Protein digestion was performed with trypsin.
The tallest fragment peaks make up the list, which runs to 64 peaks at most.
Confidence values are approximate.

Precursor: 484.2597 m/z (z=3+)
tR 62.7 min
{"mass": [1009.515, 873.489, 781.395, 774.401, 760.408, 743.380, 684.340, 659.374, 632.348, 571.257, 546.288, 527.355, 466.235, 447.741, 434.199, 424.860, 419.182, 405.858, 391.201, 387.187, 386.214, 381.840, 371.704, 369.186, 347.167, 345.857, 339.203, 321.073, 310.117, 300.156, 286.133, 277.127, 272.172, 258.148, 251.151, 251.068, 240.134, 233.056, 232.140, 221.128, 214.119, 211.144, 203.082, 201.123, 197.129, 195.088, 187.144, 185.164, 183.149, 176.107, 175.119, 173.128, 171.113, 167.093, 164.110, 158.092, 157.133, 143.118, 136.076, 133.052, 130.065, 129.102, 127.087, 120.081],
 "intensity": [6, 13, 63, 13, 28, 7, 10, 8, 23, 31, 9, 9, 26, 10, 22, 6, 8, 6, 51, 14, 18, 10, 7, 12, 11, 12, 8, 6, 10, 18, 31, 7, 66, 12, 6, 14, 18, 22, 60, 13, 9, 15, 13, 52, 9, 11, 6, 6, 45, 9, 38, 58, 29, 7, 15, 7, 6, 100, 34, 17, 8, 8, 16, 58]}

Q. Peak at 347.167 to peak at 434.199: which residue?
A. Gap: 87.032 | Match: serine (S) | Residue mass: 87.032

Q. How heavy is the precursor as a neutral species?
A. Result 1449.757 Da; calc: (m/z − 1.00728) × 3.

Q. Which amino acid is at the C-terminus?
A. Arginine, written R.

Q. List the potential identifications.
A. GLSLADIPIHSN[+0.9840]GR
Probability: 0.99
Next best: none close

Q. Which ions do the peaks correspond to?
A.
- 143.118: a2
- 781.395: y7
- 232.140: y2
- 391.201: y7(2+)
- 175.119: y1
- 571.257: y5
- 286.133: y5(2+)
- 171.113: b2
- 434.199: y4
- 240.134: b3-H2O
- 300.156: LAD internal
- 387.187: SLAD internal
- 258.148: b3
- 347.167: y3
- 684.340: y6
- 447.741: y8(2+)
- 277.127: y5-H2O(2+)
- 158.092: y1-NH3
- 1009.515: y9

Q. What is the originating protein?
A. guanylate cyclase (PTSG_10293, F2UQW4, Salpingoeca rosetta), residues 368 to 381.

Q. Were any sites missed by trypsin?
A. None present.

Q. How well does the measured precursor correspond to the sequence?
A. Theoretical m/z 484.2598; mass error -0.2 ppm.